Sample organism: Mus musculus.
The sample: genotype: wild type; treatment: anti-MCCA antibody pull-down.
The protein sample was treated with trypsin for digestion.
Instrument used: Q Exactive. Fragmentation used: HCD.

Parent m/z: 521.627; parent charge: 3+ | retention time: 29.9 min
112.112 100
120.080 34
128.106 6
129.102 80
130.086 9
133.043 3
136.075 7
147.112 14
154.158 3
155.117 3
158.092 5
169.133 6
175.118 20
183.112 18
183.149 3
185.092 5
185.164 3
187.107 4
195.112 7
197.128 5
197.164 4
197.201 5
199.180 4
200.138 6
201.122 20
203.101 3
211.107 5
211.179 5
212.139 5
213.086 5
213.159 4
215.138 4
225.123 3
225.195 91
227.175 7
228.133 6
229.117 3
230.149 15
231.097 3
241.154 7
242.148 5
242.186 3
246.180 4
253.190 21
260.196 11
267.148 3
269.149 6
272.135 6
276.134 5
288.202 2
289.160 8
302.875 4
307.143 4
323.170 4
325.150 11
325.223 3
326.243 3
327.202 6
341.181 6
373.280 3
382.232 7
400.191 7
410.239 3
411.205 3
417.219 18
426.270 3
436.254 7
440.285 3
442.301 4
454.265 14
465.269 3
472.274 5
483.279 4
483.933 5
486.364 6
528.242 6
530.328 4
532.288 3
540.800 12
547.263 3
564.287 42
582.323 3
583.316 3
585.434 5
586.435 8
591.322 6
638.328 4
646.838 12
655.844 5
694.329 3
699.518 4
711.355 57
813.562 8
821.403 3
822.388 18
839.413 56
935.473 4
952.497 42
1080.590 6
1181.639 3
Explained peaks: 175.118 y1 | 289.160 y2 | 417.219 y3 | 564.287 y4 | 711.355 y5 | 839.413 y6 | 952.497 y7 | 1080.590 y8 | 540.800 y8^2 | 1181.639 y9 | 591.322 y9^2 | 655.844 y10^2 | 253.190 b2 | 382.232 b3 | 483.279 b4 | 158.092 y1-NH3 | 272.135 y2-NH3 | 400.191 y3-NH3 | 547.263 y4-NH3 | 694.329 y5-NH3 | 822.388 y6-NH3 | 935.473 y7-NH3 | 532.288 y8-NH3^2 | 582.323 y9-H2O^2 | 646.838 y10-H2O^2 | 465.269 b4-H2O | 112.112 a1 | 225.195 a2 | 203.101 internal ET-CO | 212.139 internal TK-H2O | 213.086 internal ET-H2O | 230.149 internal TK | 231.097 internal ET | 242.148 internal LQ | 242.186 internal KL | 276.134 internal QF | 472.274 internal LETK | 120.080 imm F
ID: [+26.0157]-LLETKLQFFQNR
How sure: high, 90%
Modified residues: an acetaldehyde adduct on the N-terminus
Share of listed intensity explained: 61%
Bond coverage: 10 of 11
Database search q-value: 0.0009
Order taken from the database: L1-L2